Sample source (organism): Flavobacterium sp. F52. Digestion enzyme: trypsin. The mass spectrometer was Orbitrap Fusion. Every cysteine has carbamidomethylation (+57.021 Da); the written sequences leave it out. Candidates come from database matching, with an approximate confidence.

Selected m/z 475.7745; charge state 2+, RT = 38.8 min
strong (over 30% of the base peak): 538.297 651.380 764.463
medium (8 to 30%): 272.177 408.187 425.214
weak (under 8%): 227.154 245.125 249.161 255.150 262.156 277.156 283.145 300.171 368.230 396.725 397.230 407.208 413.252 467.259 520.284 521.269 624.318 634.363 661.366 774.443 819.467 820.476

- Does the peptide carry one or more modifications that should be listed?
  No, none.

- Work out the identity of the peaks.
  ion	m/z
y2-NH3	245.13
internal-LY-CO	249.16
a2	272.18
internal-LY	277.16
b2	300.17
y3-H2O	407.21
y3-NH3	408.19
b3	413.25
y3	425.21
parent-NH3^2+	467.26
y4-H2O	520.28
y4-NH3	521.27
y4	538.30
y5	651.38
y6	764.46

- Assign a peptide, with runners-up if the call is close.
  #1 WLILYSR | 99%

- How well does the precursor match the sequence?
  m/z calculated: 475.7765. Resulting error: -4.3 ppm.

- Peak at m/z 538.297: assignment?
  m/z 538.297 is y4: the last 4 residues (LYSR), charge 1+.

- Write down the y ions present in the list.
  y3, y4, y5 and y6.